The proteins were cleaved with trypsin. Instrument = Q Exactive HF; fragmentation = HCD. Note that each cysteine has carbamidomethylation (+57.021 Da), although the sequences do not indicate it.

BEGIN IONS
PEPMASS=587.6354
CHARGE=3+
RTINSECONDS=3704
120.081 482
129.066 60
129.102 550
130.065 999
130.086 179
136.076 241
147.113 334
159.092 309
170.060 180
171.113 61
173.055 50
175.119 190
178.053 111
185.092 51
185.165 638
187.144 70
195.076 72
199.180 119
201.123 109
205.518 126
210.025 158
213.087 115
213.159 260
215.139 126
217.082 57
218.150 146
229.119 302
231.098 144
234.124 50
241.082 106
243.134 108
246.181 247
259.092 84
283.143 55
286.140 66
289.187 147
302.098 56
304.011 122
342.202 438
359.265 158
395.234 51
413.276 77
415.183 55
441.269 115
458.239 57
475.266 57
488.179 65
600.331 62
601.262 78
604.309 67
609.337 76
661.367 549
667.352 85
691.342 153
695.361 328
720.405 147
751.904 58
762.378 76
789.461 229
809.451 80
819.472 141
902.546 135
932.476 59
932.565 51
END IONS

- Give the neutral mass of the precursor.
  M = (m/z − 1.00728) × 3 = 1759.884 Da.

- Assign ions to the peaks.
  175.119 -> y1 +R; 661.367 -> y5; 789.461 -> y6 +K; 395.234 -> y6²⁺; 902.546 -> y7 +L; 609.337 -> y9²⁺ +EW; 695.361 -> y11²⁺ +GD; 751.904 -> y12²⁺ +L; 259.092 -> b2 +EE; 600.331 -> y9-H2O²⁺; 241.082 -> b2-H2O; 231.098 -> a2; 286.140 -> internal LGD; 302.098 -> internal GDE; 415.183 -> internal ELGD; 488.179 -> internal GDEW; 120.081 -> F immonium; 159.092 -> W immonium

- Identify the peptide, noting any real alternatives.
  EELGDEWLKPELFR
P(correct): 99%

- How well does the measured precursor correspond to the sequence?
  +3.6 ppm, based on a calculated m/z of 587.6333.

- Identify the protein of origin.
  Deoxyribose-phosphate aldolase (DERA, Q9Y315), residues 274 to 287.

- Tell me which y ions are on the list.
  y1, y5, y6, y7, y9, y11 and y12.